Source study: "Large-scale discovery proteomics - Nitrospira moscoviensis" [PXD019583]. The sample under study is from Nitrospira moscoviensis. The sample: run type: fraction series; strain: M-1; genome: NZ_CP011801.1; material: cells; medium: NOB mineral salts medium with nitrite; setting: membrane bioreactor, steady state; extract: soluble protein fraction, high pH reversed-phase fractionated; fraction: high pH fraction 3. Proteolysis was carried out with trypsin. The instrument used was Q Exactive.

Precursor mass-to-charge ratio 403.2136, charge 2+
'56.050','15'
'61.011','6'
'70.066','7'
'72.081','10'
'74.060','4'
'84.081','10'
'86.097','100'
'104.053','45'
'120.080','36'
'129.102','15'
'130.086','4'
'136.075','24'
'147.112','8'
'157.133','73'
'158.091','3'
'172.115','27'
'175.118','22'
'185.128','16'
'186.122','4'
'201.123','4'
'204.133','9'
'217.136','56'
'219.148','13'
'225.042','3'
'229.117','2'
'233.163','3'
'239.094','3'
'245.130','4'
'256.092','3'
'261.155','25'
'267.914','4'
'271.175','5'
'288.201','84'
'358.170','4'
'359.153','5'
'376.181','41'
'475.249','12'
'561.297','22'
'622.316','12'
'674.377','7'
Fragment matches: 175.118: y1 +R, 288.201: y2 +I, 561.297: y5 +GTD, 674.377: y6 +L, 245.130: b2 +ML, 158.091: y1-NH3, 271.175: y2-NH3, 217.136: a2, 201.123: internal DI-CO, 229.117: internal DI, 74.060: immonium T, 86.097: immonium L/I, 104.053: immonium M
Peptide call: MLGTDIR
Conf.: 0.95
Formula: C33H60N10O11S; Theoretical neutral mass: 804.4164 Da; Mass error: -4.6 ppm; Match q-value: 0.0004; Protein: Uncharacterized protein (NITMOv2_3166, A0A0K2GF28); Order not shown by the fragments: G3-D5